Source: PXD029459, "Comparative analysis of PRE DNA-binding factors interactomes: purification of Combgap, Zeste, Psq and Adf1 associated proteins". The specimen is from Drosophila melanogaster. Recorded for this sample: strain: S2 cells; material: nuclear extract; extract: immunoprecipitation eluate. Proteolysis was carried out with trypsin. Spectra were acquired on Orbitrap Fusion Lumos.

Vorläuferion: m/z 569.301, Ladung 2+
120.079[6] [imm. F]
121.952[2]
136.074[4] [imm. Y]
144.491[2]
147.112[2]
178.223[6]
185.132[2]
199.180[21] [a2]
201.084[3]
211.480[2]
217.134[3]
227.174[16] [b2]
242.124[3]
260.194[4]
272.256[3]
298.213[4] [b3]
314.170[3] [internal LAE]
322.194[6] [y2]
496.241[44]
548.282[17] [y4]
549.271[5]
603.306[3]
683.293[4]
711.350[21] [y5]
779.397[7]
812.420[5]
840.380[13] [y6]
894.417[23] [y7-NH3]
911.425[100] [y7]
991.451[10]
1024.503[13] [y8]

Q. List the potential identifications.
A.
1. ILAEYPEFR [99%]

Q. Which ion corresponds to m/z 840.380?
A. mz=840.380; ion=y6; description=the last 6 residues (EYPEFR), charge 1+

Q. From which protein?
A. GH08043p (Dmel\CG3223, Q9VHX2), residues 121 to 129.

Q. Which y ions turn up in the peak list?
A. y2, y4, y5, y6, y7 and y8.

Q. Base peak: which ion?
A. m/z 911.425 is y7: the last 7 residues (AEYPEFR), charge 1+.